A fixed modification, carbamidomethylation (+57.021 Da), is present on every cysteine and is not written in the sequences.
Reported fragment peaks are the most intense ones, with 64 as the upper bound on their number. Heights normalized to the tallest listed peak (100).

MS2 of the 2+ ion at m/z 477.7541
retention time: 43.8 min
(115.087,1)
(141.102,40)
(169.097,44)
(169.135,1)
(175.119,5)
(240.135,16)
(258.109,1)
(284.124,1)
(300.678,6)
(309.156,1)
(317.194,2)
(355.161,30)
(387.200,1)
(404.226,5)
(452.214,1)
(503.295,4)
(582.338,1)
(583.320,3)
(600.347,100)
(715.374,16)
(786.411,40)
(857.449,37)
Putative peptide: PAADPVSAAR
ID confidence: 99%
Modifications: none; Chemical formula: C40H67N13O14; Monoisotopic mass: 953.4930 Da; Share of listed intensity explained: 99%; Bonds covered: 8 of 9; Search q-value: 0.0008; Source protein: Uncharacterized protein (BV898_07018, A0A1W0WUT3); Protein positions: 20-29; Species: Hypsibius exemplaris; Measured neutral mass: 953.494 Da; Peptide ends: one end was not made by the enzyme; Order not fixed by the main ion series: none
Explained peaks: 175.119 (y_1), 317.194 (y_3), 404.226 (y_4), 503.295 (y_5), 600.347 (y_6), 300.678 (y_6++), 715.374 (y_7), 786.411 (y_8), 857.449 (y_9), 169.097 (b_2), 240.135 (b_3), 355.161 (b_4), 452.214 (b_5), 387.200 (y_4-NH3), 582.338 (y_6-H2O), 583.320 (y_6-NH3), 141.102 (a_2), 258.109 (internal AAD), 284.124 (internal ADP)

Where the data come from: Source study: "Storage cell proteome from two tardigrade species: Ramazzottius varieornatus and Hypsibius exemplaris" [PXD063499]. Species in the dataset: Ramazzottius varieornatus and Hypsibius exemplaris. Experimental condition: material: storage cells; treatment: starved 48 h. Digestion was done with trypsin. Acquisition details: instrument Orbitrap Exploris 480, fragmentation HCD.